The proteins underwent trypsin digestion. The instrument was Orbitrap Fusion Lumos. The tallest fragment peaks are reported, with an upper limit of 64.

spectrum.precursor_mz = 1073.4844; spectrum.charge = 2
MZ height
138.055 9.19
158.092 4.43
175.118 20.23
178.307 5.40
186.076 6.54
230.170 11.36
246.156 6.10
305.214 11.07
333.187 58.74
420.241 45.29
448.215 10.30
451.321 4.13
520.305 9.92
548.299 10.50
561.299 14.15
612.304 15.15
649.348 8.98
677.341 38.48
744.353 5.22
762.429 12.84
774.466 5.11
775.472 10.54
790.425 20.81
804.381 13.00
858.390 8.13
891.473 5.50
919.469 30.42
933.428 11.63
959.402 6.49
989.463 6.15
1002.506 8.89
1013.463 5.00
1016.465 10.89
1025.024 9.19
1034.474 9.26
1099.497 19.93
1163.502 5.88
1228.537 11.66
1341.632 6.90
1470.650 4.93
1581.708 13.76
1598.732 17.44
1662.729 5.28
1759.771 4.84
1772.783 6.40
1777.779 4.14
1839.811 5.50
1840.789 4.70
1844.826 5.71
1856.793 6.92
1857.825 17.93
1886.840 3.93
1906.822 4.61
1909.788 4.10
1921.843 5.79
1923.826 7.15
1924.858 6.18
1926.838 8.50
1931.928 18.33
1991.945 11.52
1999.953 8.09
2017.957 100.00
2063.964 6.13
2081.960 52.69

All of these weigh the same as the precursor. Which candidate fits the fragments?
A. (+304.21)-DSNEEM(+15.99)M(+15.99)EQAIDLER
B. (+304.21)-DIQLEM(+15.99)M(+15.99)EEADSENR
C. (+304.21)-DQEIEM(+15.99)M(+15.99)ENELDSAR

(+304.21)-DQEIEM(+15.99)M(+15.99)ENELDSAR, choice C.

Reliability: near certain
Annotation:
ion	m/z
y1-NH3	158.092
y1	175.118
y2	246.156
whole tag	305.214
y3	333.187
b1	420.241
y4	448.215
a2	520.305
b2	548.299
y5	561.299
a3	649.348
b3	677.341
a4	762.429
b4	790.425
y7	804.381
a5	891.473
b5	919.469
y8	933.428
b6-CH4SO	1002.506
y9-CH4SO	1016.465
y10-CH4SO	1163.502
y14-CH4SO	1662.729